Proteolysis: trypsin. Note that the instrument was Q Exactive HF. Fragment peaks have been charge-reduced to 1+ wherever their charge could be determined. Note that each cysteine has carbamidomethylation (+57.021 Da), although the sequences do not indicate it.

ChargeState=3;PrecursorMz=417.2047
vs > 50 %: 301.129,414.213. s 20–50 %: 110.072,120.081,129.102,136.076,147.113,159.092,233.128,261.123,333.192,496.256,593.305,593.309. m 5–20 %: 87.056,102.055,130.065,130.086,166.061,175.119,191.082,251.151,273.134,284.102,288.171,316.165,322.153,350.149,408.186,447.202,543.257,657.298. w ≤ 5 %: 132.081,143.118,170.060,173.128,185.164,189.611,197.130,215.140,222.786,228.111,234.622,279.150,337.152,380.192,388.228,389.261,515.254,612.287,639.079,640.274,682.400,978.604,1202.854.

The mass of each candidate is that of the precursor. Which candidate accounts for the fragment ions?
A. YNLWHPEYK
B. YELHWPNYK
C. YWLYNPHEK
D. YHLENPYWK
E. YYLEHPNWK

Choose D, YHLENPYWK.

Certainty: secure
What each peak is: immonium N 87.056, immonium E 102.055, immonium H 110.072, y1-18 129.102, y1-17 130.086, immonium Y 136.076, y1 147.113, immonium W 159.092, internal-PY-28 233.128, internal-HL 251.151, internal-PY 261.123, a2 273.134, b2 301.129, y2-17 316.165, internal-YW-28 322.153, y2 333.192, internal-YW 350.149, internal-HLE 380.192, b3 414.213, internal-PYW 447.202, y3 496.256, b4 543.257, y4 593.309, b5-17 640.274, b5 657.298